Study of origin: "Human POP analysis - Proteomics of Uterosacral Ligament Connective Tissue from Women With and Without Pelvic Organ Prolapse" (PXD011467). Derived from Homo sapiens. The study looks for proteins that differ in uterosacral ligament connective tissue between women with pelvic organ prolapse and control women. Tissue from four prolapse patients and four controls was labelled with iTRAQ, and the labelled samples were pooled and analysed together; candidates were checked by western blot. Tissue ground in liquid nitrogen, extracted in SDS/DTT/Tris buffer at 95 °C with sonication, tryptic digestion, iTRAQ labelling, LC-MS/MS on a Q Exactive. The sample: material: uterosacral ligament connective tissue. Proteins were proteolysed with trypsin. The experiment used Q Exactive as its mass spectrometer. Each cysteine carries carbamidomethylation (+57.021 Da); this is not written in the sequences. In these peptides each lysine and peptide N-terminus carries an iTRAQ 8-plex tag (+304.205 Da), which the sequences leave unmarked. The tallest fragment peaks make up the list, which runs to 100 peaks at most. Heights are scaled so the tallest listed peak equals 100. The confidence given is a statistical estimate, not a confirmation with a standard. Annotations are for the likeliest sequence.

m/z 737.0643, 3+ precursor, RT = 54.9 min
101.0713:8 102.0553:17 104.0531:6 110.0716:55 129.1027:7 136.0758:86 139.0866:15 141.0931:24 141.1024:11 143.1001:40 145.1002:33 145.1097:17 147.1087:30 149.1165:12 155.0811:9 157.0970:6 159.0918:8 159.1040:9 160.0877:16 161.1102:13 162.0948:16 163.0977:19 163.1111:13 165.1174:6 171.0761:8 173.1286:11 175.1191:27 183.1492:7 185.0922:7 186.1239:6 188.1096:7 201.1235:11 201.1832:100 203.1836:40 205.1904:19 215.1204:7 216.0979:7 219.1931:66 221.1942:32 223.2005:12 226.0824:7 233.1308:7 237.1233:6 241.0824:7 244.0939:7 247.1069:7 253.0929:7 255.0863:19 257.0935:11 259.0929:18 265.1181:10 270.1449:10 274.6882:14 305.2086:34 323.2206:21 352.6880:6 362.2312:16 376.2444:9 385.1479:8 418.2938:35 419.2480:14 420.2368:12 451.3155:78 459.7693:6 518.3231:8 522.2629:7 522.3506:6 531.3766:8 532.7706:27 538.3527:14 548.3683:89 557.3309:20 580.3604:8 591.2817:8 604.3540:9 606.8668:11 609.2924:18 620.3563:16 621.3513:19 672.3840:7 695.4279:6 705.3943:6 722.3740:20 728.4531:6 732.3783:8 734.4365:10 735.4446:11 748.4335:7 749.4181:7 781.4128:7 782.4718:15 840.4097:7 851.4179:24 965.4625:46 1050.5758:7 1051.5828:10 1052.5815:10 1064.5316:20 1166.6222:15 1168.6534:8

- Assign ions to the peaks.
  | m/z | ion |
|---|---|
| 451.3155 | y1+ +K |
| 548.3683 | y2+ +P |
| 274.6882 | y2++ |
| 695.4279 | y3+ +F |
| 782.4718 | y4+ +S |
| 362.2312 | b1+ +G |
| 522.2629 | b2+ +C |
| 609.2924 | b3+ +S |
| 722.3740 | b4+ +L |
| 851.4179 | b5+ +E |
| 965.4625 | b6+ +N |
| 1064.5316 | b7+ +V |
| 591.2817 | b3-H2O+ |
| 102.0553 | imm. E |
| 136.0758 | imm. Y |
| 305.2086 | whole tag |

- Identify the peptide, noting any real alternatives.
  1) GCSLENVYTVSFPK, confident, 99%